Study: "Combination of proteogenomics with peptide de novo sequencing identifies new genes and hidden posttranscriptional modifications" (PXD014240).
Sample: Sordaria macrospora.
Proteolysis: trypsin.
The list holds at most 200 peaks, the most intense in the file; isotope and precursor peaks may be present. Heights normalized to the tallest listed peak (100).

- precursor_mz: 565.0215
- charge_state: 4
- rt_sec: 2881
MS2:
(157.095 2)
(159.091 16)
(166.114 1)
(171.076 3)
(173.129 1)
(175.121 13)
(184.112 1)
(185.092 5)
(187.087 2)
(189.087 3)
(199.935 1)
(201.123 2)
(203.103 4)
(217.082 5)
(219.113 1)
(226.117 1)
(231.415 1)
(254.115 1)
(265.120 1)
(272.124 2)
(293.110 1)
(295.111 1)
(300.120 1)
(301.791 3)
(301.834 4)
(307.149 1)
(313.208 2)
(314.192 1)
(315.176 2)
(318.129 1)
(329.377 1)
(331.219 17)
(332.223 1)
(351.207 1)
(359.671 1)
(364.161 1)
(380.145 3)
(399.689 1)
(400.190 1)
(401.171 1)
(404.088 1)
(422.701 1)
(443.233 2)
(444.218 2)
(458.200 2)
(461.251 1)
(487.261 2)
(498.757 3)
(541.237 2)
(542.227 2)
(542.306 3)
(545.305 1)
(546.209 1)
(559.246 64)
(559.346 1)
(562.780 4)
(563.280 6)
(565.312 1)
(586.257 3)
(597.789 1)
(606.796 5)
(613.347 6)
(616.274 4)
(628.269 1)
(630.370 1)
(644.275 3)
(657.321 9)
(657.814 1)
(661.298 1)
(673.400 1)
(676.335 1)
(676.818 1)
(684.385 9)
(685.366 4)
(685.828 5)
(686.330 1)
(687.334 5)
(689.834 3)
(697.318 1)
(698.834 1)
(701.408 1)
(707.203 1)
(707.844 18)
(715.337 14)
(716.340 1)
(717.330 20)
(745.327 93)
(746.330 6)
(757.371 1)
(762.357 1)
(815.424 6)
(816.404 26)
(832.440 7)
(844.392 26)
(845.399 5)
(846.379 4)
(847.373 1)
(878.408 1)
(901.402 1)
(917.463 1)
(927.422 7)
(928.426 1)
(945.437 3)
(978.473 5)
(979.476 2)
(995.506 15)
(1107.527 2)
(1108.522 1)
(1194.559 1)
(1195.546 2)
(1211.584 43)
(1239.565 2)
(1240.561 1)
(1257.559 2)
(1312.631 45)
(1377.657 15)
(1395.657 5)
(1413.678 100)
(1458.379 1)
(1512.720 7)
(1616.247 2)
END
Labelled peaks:
175.121,y_1
331.219,y_2
166.114,y_2++
630.370,y_5
701.408,y_6
351.207,y_6++
832.440,y_7
995.506,y_8
562.780,y_9++
1211.584,y_10
1312.631,y_11
1413.678,y_12
1512.720,y_13
315.176,b_3
444.218,b_4
559.246,b_5
745.327,b_6
844.392,b_7
422.701,b_7++
945.437,b_8
313.208,y_2-H2O
314.192,y_2-NH3
443.233,y_3-NH3
542.306,y_4-NH3
613.347,y_5-NH3
684.385,y_6-NH3
815.424,y_7-NH3
978.473,y_8-NH3
1107.527,y_9-NH3
1194.559,y_10-NH3
597.789,y_10-NH3++
1395.657,y_12-H2O
698.834,y_12-NH3++
541.237,b_5-H2O
542.227,b_5-NH3
364.161,b_6-H2O++
927.422,b_8-H2O
717.330,a_6
816.404,a_7
171.076,int. TS-H2O
173.129,int. VT-CO
185.092,int. TT-H2O
189.087,int. TS
201.123,int. VT
203.103,int. TT
217.082,int. SE
295.111,int. YM
300.120,int. TSE-H2O
318.129,int. TSE
380.145,int. SEY
458.200,int. GRED
159.091,immonium W
332.223,y_2 iso1
746.330,b_6 iso1
845.399,b_7 iso1
928.426,b_8-H2O iso1
979.476,y_8-NH3 iso1
1108.522,y_9-NH3 iso1
Best candidate: TGREDWVTTSEYMAAVERR
Reliability: 99%
Mass error: -1.1 ppm
Protein: Isocitrate dehydrogenase [NADP] (SMACR_06282, A0A8S8ZWI8)
Protein positions: 435-453
Species: Sordaria macrospora